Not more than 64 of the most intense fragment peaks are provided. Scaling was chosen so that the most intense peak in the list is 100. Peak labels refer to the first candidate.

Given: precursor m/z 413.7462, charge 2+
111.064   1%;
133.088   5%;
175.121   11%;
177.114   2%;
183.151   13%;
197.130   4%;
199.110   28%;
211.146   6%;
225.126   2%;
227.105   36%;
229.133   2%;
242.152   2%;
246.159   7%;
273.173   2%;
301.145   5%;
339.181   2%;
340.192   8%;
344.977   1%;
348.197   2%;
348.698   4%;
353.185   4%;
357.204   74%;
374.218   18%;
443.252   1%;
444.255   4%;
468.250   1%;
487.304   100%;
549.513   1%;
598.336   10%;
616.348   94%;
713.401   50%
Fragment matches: 175.12 y1, 183.15 a2, 199.11 int(PE-28), 211.15 b2, 227.11 int(PE), 229.13 y2-17, 242.15 int(LQ), 246.16 y2, 340.19 b3, 348.20 y6-18(2+), 357.20 y6(2+), 374.22 y3, 468.25 int(PELQ), 487.30 y4, 598.34 y5-18, 616.35 y5, 713.40 y6
Best candidate: LPELQAR, confident
PTMs: none; Monoisotopic mass: 825.4709 Da; Cleavages seen: 6 of 6; Protein match: Stimulator of interferon genes protein (STING1, Q86WV6); Position in protein: 172-178; Protein's organism: Homo sapiens; Observed mass: 825.478 Da

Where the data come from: Derived from Homo sapiens. Fragment ions were generated by HCD.